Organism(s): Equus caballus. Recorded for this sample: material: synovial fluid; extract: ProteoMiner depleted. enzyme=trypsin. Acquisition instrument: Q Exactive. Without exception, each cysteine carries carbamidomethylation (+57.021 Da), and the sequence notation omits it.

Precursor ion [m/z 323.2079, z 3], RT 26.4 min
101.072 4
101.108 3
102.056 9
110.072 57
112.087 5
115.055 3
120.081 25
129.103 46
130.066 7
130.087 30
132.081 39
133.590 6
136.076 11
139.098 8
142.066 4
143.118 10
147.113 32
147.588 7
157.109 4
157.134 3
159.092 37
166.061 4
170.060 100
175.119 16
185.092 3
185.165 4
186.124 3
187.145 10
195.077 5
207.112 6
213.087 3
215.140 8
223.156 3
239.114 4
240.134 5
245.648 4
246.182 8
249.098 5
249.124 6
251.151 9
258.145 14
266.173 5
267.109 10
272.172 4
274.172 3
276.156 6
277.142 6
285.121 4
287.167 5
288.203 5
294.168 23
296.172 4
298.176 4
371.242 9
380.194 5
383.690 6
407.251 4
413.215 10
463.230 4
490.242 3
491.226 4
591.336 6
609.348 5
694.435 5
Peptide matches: {"RHLTTLVK": 0.98}
PTMs: none
Theoretical neutral mass: 966.5974 Da
Share of listed intensity explained: 35%
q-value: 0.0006
From protein: Chitinase-3-like protein 1 (CHI3L1, A0A3Q2LG11)
Residues: 152-159
Measured neutral mass: 966.602 Da
Order not fixed by the main ion series: R1-H2
Fragment assignments:
101.072 4 unassigned
101.108 3 imm. K
102.056 9 unassigned
110.072 57 imm. H
112.087 5 imm. R-NH3
115.055 3 unassigned
120.081 25 unassigned
129.103 46 y1-H2O
130.066 7 unassigned
130.087 30 y1-NH3
132.081 39 unassigned
133.590 6 unassigned
136.076 11 unassigned
139.098 8 unassigned
142.066 4 unassigned
143.118 10 unassigned
147.113 32 y1
147.588 7 b2 2+
157.109 4 unassigned
157.134 3 unassigned
159.092 37 unassigned
166.061 4 unassigned
170.060 100 unassigned
175.119 16 unassigned
185.092 3 unassigned
185.165 4 unassigned
186.124 3 unassigned
187.145 10 unassigned
195.077 5 unassigned
207.112 6 unassigned
213.087 3 unassigned
215.140 8 unassigned
223.156 3 unassigned
239.114 4 unassigned
240.134 5 unassigned
245.648 4 b4-H2O 2+
246.182 8 y2
249.098 5 unassigned
249.124 6 unassigned
251.151 9 unassigned
258.145 14 unassigned
266.173 5 a2
267.109 10 unassigned
272.172 4 unassigned
274.172 3 unassigned
276.156 6 b2-H2O
277.142 6 b2-NH3
285.121 4 unassigned
287.167 5 unassigned
288.203 5 unassigned
294.168 23 b2
296.172 4 b5-H2O 2+
298.176 4 unassigned
371.242 9 unassigned
380.194 5 unassigned
383.690 6 unassigned
407.251 4 b3
413.215 10 unassigned
463.230 4 unassigned
490.242 3 unassigned
491.226 4 unassigned
591.336 6 b5-H2O
609.348 5 b5
694.435 5 unassigned